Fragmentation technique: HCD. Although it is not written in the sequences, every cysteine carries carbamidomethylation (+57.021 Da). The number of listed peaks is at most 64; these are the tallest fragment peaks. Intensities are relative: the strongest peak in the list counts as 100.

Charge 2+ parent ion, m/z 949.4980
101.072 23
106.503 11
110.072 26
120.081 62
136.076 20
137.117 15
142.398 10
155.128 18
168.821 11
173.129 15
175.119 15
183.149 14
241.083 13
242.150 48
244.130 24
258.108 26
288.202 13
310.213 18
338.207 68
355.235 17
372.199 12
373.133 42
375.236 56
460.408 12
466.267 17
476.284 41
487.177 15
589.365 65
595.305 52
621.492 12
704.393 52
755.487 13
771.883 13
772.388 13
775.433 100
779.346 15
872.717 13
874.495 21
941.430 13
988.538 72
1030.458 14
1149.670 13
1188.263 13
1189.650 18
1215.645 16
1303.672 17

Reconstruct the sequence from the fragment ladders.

The uncharged mass of the precursor at m/z 949.4980 (2+) is 1896.981 Da.

y series, read from the C-terminus, starting from water plus a proton (19.018):
y1 175.119: +156.101 = R
y2 288.202: +113.083 = L/I
y3 375.236: +87.034 = S
y4 476.284: +101.048 = T
y5 589.365: +113.081 = L/I
y6 704.393: +115.028 = D
y7 775.433: +71.040 = A
y8 874.495: +99.062 = V
y9 988.538: +114.043 = N
y? 1303.672: +315.134 = tentatively E + W, order unknown
Delta mass, final y ion to intact peptide (MH+): 594.32 = an unread stretch

With a proton (1.007) as the starting point, the b ladder from the N-terminus reads:
b? 338.207: +337.200 = an unread stretch
b? 466.267: +128.060 = Q
b? 595.305: +129.038 = E

That gives [gap 337.200]QE[gap 315.134]NVADLTSLR; these steps do not settle the rest. Leu and Ile weigh the same, so both are written L.

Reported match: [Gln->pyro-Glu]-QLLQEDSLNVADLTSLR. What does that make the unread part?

[Gln->pyro-Glu]-QLL accounts for the 337.200 gap (calc. 337.200).
DSL accounts for the 315.134 gap (calc. 315.143).
Calculated mass 1896.979 Da; observed 1896.981 Da.

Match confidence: 0.99
Assigned peaks: Imm-Q = 101.072, y_1 = 175.119, internal LQ = 242.150, internal QE = 258.108, y_2 = 288.202, a_3 = 310.213, b_3 = 338.207, internal LLQ = 355.235, internal QED = 373.133, y_3 = 375.236, b_4 = 466.267, y_4 = 476.284, y_5 = 589.365, b_5 = 595.305, y_6 = 704.393, y_14-H2O++ = 771.883, y_14-NH3++ = 772.388, y_7 = 775.433, b_7-H2O = 779.346, y_8 = 874.495, y_9 = 988.538, y_12 = 1303.672